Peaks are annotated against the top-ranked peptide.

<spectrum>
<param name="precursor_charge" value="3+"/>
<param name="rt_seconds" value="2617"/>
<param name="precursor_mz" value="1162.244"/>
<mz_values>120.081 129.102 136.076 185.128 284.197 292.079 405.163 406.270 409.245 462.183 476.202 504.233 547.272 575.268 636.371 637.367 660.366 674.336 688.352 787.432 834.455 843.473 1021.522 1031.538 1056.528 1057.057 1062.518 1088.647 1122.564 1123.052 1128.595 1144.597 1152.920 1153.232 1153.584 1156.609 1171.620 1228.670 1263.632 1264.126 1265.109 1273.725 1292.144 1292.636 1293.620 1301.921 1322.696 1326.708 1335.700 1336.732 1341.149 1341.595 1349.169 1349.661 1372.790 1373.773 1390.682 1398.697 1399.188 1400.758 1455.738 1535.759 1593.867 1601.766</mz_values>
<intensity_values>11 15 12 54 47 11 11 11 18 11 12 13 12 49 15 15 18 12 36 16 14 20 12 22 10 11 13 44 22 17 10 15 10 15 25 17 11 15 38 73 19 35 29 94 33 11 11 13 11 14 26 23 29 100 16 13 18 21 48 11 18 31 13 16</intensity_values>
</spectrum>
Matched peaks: no ion series assigned
Best hit: unidentified

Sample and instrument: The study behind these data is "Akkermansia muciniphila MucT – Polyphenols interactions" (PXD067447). Source organism: Akkermansia muciniphila ATCC BAA-835. Recorded for this sample: strain: MucT (ATCC BAA-835); material: cells; medium: basal medium; treatment: vehicle control; time: 12 h. Digestion was done with trypsin. Data were collected with HCD fragmentation on Orbitrap Exploris 480.